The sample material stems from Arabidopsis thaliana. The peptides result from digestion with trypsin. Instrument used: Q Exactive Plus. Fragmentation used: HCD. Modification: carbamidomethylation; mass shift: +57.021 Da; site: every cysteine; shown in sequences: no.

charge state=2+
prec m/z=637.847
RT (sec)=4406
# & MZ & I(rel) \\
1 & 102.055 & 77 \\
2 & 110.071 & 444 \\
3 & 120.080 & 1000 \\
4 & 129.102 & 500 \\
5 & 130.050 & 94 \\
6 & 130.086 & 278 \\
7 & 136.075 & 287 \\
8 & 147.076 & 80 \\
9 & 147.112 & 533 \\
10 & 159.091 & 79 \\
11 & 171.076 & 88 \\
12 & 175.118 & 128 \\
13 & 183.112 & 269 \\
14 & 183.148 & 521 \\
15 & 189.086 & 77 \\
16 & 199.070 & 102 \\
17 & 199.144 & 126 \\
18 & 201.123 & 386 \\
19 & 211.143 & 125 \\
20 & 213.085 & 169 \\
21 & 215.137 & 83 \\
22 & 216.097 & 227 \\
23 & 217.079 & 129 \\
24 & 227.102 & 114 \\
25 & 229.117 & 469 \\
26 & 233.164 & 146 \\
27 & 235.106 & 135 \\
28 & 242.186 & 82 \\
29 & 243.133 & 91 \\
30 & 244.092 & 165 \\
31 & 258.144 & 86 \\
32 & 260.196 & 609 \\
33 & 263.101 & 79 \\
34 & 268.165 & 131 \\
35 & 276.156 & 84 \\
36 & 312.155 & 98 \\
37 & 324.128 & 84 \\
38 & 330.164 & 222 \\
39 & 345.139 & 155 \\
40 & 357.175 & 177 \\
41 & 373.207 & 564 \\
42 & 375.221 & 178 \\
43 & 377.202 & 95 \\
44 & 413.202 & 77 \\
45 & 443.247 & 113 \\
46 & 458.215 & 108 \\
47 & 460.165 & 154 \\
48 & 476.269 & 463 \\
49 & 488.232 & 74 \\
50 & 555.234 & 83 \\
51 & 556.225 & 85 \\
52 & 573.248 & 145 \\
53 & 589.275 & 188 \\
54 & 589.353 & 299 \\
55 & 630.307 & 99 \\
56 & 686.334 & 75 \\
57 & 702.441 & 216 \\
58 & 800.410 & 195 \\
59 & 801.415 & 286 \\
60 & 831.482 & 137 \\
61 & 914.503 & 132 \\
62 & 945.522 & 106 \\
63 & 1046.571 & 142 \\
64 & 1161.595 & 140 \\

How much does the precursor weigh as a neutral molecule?
1273.679 Da, calculated as (m/z − 1.00728) × 2.

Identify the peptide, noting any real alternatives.
IDTNELITDLK (99%)

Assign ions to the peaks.
102.055: imm(E), 129.102: y1-H2O, 130.086: y1-NH3, 147.112: y1, 201.123: a2, 229.117: b2, 242.186: y2-H2O, 260.196: y2, 312.155: b3-H2O, 330.164: b3, 345.139: int(TNE), 357.175: int(NEL), 375.221: y3, 443.247: int(LITD), 460.165: int(DTNE), 476.269: y4, 555.234: b5-H2O, 556.225: b5-NH3, 573.248: b5, 589.353: y5, 686.334: b6, 702.441: y6, 831.482: y7, 945.522: y8, 1046.571: y9, 1161.595: y10

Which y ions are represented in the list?
y1, y2, y3, y4, y5, y6, y7, y8, y9 and y10.